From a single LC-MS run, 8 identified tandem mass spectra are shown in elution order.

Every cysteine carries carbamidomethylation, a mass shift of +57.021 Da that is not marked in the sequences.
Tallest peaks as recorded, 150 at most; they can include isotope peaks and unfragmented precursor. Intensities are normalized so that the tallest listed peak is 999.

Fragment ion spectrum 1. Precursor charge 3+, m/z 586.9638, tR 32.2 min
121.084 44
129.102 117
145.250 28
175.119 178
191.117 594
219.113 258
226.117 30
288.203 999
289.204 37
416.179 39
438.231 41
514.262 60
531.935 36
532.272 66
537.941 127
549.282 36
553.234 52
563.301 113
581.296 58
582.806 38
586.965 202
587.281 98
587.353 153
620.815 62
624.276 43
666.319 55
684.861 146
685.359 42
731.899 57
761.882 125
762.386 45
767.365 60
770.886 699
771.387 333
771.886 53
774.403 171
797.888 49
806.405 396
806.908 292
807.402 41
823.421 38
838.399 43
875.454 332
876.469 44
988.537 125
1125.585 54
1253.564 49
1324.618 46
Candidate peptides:
1. FAGDKDHLTK(+114.04)EDLR	0.99
PTMs: a diglycine remnant of ubiquitin on K10; Backbone bonds with an ion: 11 of 13; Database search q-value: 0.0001
Peak identities:
175.12: y1
191.12: a2
219.11: b2
288.20: y2
289.20: y2 iso1
416.18: int GDKD
438.23: y6++
514.26: y4-H2O
532.27: y4
537.94: y13+++
563.30: y8++
586.97: prec+++
620.82: y9++
684.86: y10++
685.36: y10++ iso1
761.88: y12-H2O++
762.39: y12-H2O++ iso1
770.89: y12++
771.39: y12++ iso1
771.89: y12++ iso2
774.40: y5
797.89: y13-NH3++
806.41: y13++
806.91: y13++ iso1
875.45: y6
988.54: y7
1125.59: y8

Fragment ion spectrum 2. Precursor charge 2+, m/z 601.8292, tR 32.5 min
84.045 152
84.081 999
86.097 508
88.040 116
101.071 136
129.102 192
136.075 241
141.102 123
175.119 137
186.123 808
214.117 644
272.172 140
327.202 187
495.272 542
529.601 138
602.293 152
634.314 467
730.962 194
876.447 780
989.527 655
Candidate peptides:
1. NVIK(+114.04)EVSGSR	0.90
PTMs: a diglycine remnant of ubiquitin on K4; Backbone bonds with an ion: 4 of 9; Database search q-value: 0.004
Peak identities:
84.05: imm E-H2O
86.10: imm L/I
175.12: y1
186.12: a2
214.12: b2
327.20: b3
495.27: y8++
634.31: y6
876.45: y7
989.53: y8

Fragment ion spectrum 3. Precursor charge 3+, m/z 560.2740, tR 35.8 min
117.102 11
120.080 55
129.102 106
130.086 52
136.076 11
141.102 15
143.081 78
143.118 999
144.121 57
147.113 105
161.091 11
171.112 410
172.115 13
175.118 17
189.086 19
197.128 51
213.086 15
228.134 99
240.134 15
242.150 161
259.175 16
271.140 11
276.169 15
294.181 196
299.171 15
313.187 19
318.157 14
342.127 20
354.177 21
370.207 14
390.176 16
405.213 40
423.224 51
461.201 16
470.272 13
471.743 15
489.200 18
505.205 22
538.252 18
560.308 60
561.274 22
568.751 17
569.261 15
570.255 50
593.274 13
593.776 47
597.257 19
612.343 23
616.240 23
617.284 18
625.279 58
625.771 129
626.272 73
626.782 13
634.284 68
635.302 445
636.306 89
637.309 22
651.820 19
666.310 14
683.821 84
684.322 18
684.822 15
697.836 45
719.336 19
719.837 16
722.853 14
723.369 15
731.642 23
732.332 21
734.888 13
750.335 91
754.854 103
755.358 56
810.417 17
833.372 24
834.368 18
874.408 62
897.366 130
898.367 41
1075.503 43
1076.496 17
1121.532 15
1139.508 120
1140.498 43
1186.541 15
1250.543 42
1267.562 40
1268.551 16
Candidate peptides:
1. AVAAVQK(+114.04)M(+15.99)DPDEFK	0.99
PTMs: a diglycine remnant of ubiquitin on K7 and oxidation on M8; Backbone bonds with an ion: 12 of 13; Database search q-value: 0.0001
Peak identities:
120.08: imm F
129.10: y1-H2O
130.09: y1-NH3
143.08: int AA
143.12: a2
144.12: a2 iso1
147.11: y1
171.11: b2
172.12: b2 iso1
213.09: int DP
228.13: int VQ
242.15: b3
276.17: y2-H2O
294.18: y2
299.17: int AVQ
313.19: b4
318.16: y5++
342.13: int PDE
370.21: int AAVQ
405.21: y3-H2O
423.22: y3
470.27: int VQK(+114.04)
489.20: int PDEF
505.21: int K(+114.04)M(+15.99)D
538.25: y4
570.26: y8++
625.28: y9-H2O++
625.77: y9-NH3++
626.27: y9-NH3++ iso1
634.28: y9++
635.30: y5
636.31: y5 iso1
637.31: y5 iso2
651.82: y10-CH4SO++
683.82: y10++
684.32: y10++ iso1
684.82: y10++ iso2
719.34: y11++
719.84: y11++ iso1
722.85: y12-CH4SO++
750.34: y6
754.85: y12++
755.36: y12++ iso1
833.37: y7-CH4SO
834.37: y7-CH4SO iso1
897.37: y7
898.37: y7 iso1
1075.50: y8-CH4SO
1139.51: y8
1250.54: y9-NH3
1267.56: y9

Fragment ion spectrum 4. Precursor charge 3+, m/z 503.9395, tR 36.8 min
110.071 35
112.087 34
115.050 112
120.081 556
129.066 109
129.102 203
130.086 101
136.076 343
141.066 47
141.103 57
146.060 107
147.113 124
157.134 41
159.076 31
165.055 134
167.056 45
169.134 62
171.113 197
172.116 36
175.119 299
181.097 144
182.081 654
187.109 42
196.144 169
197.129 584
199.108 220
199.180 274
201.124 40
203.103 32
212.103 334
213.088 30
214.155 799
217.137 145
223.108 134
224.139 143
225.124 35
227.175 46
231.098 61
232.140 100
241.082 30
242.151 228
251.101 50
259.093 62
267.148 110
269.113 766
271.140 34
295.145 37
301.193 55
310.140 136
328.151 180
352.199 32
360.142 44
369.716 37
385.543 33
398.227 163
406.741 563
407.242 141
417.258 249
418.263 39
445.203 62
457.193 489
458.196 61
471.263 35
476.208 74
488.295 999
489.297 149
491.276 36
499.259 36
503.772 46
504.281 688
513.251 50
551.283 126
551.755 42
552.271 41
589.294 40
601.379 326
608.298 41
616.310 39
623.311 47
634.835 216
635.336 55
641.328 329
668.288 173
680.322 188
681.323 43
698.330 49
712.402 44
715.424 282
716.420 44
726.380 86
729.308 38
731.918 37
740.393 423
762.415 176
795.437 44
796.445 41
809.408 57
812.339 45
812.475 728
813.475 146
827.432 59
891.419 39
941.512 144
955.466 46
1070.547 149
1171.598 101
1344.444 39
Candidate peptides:
1. QLPTEEPNIAK(+114.04)R	0.99
PTMs: a diglycine remnant of ubiquitin on K11; Backbone bonds with an ion: 10 of 11; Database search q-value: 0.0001
Peak identities:
112.09: imm R-NH3
175.12: y1
214.16: a2
224.14: b2-H2O
225.12: b2-NH3
242.15: b2
301.19: y4++
310.14: int PTE-H2O
328.15: int PTE
360.14: int TEE
398.23: y6-NH3++
406.74: y6++
407.24: y6++ iso1
417.26: y2
418.26: y2 iso1
457.19: int PTEE
458.20: int PTEE iso1
471.26: y7++
488.30: y3
489.30: y3 iso1
551.28: b5-H2O
552.27: b5-NH3
601.38: y4
634.84: y10++
635.34: y10++ iso1
668.29: int PTEEPN
680.32: b6-H2O
681.32: b6-H2O iso1
698.33: b6
715.42: y5
812.48: y6
813.48: y6 iso1
891.42: b8-H2O
941.51: y7
1070.55: y8
1171.60: y9

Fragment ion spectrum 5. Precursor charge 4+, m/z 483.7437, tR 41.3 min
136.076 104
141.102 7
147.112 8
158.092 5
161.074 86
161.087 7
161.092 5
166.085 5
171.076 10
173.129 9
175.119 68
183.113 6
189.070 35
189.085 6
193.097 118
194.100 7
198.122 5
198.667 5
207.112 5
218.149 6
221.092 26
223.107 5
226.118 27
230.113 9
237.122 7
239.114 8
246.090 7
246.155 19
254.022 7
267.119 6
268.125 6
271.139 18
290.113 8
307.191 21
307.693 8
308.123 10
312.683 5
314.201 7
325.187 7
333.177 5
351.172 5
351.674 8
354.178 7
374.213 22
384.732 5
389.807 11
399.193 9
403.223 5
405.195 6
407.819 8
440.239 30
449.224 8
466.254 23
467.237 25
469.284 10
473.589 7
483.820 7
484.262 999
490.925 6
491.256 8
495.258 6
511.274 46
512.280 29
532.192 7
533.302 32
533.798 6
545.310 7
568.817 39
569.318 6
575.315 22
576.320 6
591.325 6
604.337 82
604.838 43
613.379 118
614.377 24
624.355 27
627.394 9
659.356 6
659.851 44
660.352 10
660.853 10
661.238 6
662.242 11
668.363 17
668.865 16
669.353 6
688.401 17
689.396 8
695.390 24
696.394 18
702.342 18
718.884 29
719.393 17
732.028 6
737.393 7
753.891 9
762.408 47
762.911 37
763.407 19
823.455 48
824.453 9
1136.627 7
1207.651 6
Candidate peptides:
1. GMGYSTQAAK(+114.04)QALHQAR	0.99
PTMs: a diglycine remnant of ubiquitin on K10; Backbone bonds with an ion: 15 of 16; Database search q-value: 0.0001
Peak identities:
136.08: imm Y
158.09: y1-NH3
161.07: a2
161.09: int ST-CO
171.08: int ST-H2O
175.12: y1
189.07: b2
189.09: int ST
193.10: int GY-CO
194.10: int GY-CO iso1
221.09: int GY
230.11: int TQ
246.09: b3
246.16: y2
271.14: int QAA
290.11: int GYS-H2O
308.12: int GYS
312.68: y5++
374.21: y3
403.22: y10+++
511.27: y4
512.28: y4 iso1
533.30: y8++
533.80: y8++ iso1
568.82: y9++
569.32: y9++ iso1
604.34: y10++
604.84: y10++ iso1
624.36: y5
659.85: y11-NH3++
660.35: y11-NH3++ iso1
660.85: y11-NH3++ iso2
668.36: y11++
668.87: y11++ iso1
695.39: y6
696.39: y6 iso1
702.34: b13-H2O++
718.88: y12++
719.39: y12++ iso1
753.89: y13-NH3++
762.41: y13++
762.91: y13++ iso1
763.41: y13++ iso2
823.46: y7
824.45: y7 iso1
1136.63: y9
1207.65: y10

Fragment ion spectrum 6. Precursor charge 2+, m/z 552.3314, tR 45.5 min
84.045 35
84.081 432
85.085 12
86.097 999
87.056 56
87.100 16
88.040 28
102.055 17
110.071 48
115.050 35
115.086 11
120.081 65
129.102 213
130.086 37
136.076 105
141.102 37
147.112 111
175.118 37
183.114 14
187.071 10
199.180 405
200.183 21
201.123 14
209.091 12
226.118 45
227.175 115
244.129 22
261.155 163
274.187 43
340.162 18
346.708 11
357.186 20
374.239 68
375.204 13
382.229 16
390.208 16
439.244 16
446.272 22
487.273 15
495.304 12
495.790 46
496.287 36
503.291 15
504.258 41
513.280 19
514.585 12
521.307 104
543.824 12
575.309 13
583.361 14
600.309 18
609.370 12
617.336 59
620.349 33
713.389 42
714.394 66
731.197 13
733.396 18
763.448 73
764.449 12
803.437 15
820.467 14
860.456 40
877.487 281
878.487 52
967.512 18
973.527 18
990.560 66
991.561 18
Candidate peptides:
1. LLNK(+114.04)FLNK	0.99
PTMs: a diglycine remnant of ubiquitin on K4; Backbone bonds with an ion: 7 of 7; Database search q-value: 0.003
Peak identities:
84.08: imm K-NH3
85.09: imm K-NH3 iso1
86.10: imm L/I
87.06: imm N
87.10: imm L/I iso1
120.08: imm F
129.10: y1-H2O
130.09: y1-NH3
147.11: y1
199.18: a2
200.18: a2 iso1
227.18: b2
244.13: y2-NH3
261.16: y2
357.19: int NK(+114.04)
374.24: y3
375.20: int FLN
382.23: y5++
439.24: y6++
487.27: y7-NH3++
495.79: y7++
496.29: y7++ iso1
504.26: int NK(+114.04)F
521.31: y4
543.82: prec-NH3++
583.36: b4
617.34: int LNK(+114.04)F
713.39: b5-NH3
763.45: y5
764.45: y5 iso1
860.46: y6-NH3
877.49: y6
878.49: y6 iso1
990.56: y7
991.56: y7 iso1

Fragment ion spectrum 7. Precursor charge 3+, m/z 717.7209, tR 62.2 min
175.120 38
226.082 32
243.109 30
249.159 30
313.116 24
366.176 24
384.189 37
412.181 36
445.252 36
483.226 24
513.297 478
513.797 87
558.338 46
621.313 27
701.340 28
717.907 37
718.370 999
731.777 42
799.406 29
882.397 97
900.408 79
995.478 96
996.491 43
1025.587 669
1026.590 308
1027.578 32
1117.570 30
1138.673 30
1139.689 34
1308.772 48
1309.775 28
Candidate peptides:
1. QNSVADEVGLLPQK(+114.04)IQAAR	0.90
PTMs: a diglycine remnant of ubiquitin on K14; Backbone bonds with an ion: 8 of 18; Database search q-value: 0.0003
Peak identities:
175.12: y1
226.08: b2-NH3
243.11: b2
313.12: b3-NH3
412.18: b4-NH3
445.25: y4
513.30: y8++
513.80: y8++ iso1
558.34: y5
882.40: b9-H2O
900.41: b9
995.48: b10-H2O
1025.59: y8
1026.59: y8 iso1
1138.67: y9
1308.77: y11
1309.78: y11 iso1

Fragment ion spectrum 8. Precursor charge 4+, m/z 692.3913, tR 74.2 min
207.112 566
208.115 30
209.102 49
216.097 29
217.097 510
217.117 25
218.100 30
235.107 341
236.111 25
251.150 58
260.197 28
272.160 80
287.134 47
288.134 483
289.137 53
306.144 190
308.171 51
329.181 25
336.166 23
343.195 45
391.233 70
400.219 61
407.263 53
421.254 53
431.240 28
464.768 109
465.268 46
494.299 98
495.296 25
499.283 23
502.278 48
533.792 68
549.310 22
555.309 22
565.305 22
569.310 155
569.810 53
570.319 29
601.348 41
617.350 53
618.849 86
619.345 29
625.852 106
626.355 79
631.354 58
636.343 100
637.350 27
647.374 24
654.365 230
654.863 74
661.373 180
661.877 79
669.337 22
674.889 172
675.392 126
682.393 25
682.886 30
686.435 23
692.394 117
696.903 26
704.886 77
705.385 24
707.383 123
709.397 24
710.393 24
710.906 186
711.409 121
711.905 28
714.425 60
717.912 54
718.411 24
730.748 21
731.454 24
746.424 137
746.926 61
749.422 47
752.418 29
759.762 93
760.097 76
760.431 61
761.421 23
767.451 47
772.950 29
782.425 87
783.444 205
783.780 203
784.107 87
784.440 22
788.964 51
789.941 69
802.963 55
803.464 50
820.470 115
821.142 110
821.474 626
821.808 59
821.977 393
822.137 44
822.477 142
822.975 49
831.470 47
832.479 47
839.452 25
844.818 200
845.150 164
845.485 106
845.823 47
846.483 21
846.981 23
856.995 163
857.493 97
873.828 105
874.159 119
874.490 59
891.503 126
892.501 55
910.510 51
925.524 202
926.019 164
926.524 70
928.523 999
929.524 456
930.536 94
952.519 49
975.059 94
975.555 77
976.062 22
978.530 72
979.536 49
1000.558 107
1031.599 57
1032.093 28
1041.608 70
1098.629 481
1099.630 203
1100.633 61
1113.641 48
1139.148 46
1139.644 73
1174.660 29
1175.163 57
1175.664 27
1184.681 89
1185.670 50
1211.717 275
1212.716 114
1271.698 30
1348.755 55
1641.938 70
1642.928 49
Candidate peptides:
1. FSALASQLVHAPPVHLGIPSLHSFIK	0.99
PTMs: none; Backbone bonds with an ion: 22 of 25; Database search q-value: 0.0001
Peak identities:
207.11: a2
208.12: a2 iso1
209.10: int HA
216.10: int SQ
217.10: b2-H2O
218.10: b2-H2O iso1
235.11: b2
236.11: b2 iso1
251.15: int HL
260.20: y2
272.16: int SAL
287.13: int ASQ
288.13: b3-H2O
289.14: b3-H2O iso1
306.14: b3
308.17: int VHA
329.18: int SQL
343.20: int SALA
400.22: int LASQ
407.26: y3
421.25: int LVHA
431.24: int PPVH
464.77: y8++
465.27: y8++ iso1
494.30: y4
601.35: int PPVHLG
617.35: y17+++
631.35: y5
669.34: int PSLHSF
674.89: y12++
675.39: y12++ iso1
692.39: prec++++
730.75: y20+++
759.76: y21+++
760.10: y21+++ iso1
760.43: y21+++ iso2
772.95: y14++
783.44: y22+++
783.78: y22+++ iso1
784.11: y22+++ iso2
784.44: y22+++ iso3
821.14: y23+++
821.47: y15++
821.98: y15++ iso1
822.48: y15++ iso2
822.98: y15++ iso3
831.47: y7
832.48: y7 iso1
844.82: y24+++
845.15: y24+++ iso1
845.49: y24+++ iso2
845.82: y24+++ iso3
857.00: y16++
857.49: y16++ iso1
873.83: y25+++
874.16: y25+++ iso1
874.49: y25+++ iso2
910.51: y8-H2O
925.52: y17++
926.02: y17++ iso1
926.52: y17++ iso2
928.52: y8
929.52: y8 iso1
930.54: y8 iso2
975.06: y18++
975.56: y18++ iso1
976.06: y18++ iso2
1031.60: y19++
1032.09: y19++ iso1
1041.61: y9
1098.63: y10
1099.63: y10 iso1
1100.63: y10 iso2
1139.15: y21++
1139.64: y21++ iso1
1174.66: y22++
1175.16: y22++ iso1
1175.66: y22++ iso2
1211.72: y11
1212.72: y11 iso1
1641.94: y15
1642.93: y15 iso1

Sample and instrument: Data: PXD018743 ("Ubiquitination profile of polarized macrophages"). Sample source (organism): Mus musculus. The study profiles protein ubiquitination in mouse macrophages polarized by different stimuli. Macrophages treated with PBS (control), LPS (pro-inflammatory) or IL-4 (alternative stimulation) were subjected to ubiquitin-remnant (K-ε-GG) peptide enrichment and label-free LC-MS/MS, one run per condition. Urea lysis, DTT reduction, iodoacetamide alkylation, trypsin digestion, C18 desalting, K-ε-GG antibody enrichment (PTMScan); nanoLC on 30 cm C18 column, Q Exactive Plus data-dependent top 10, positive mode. Experimental condition: material: macrophages; treatment: interleukin-4; extract: K-ε-GG ubiquitin remnant peptide enrichment. Enzyme used for proteolysis: trypsin. How were the ions fragmented? By HCD.